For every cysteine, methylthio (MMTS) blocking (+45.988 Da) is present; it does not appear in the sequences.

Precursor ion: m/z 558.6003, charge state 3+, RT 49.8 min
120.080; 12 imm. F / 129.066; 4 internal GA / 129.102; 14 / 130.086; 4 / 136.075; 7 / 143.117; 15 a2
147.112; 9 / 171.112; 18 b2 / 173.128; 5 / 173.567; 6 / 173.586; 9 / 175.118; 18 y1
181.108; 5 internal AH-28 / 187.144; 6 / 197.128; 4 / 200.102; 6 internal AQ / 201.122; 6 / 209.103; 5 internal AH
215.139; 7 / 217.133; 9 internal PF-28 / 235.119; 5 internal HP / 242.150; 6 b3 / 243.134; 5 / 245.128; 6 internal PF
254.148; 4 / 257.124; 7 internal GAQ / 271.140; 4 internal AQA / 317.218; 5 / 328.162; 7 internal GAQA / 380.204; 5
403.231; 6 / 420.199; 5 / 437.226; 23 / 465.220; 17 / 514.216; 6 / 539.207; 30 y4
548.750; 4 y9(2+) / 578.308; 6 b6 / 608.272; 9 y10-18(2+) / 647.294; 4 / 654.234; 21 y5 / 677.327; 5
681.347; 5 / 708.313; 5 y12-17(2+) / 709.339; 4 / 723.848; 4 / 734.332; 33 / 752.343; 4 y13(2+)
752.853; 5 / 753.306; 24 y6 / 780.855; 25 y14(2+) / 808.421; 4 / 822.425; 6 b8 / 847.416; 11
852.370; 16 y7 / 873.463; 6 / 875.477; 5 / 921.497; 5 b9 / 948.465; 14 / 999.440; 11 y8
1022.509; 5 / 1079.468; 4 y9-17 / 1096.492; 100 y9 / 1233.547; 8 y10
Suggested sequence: LGAQAHPFVVDCSQR - high
Formula: C71H112N22O21S2
Precursor mass error: -1.4 ppm
Explained intensity: 61%
Cleavages seen: 11 of 14
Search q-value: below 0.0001
From protein: Estradiol 17-beta-dehydrogenase 11 (Hsd17b11, Q9EQ06)
Residues: 83-97
Species: Mus musculus

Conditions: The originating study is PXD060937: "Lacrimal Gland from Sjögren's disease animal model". The specimen is from Mus musculus. For digestion, trypsin was used. Acquired on Orbitrap Fusion ETD with HCD.